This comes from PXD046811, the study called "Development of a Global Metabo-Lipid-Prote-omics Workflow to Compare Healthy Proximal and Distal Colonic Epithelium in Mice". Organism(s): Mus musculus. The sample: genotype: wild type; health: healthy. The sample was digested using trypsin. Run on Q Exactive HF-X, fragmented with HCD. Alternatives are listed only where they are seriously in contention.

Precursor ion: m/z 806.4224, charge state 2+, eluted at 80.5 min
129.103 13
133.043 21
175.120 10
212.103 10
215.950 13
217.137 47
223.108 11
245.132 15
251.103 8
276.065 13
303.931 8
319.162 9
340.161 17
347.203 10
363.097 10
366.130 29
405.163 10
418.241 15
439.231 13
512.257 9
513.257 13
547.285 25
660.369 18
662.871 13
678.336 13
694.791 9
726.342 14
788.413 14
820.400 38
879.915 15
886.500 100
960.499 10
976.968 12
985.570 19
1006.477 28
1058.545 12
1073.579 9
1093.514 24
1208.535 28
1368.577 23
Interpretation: ATDPNQVPDVISSIR (fairly confident)
Chemical formula: C68H114N20O25
Error: +2.4 ppm
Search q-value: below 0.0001
From protein: TBC1 domain family member 4 (Tbc1d4, Q8BYJ6)
Observed mass: 1610.830 Da
Fragment assignments: y8 at 886.50, y9 at 985.57, internal PNQ at 340.16, b7 at 726.34, y12^2 at 662.87, internal PNQV at 439.23, y1 at 175.12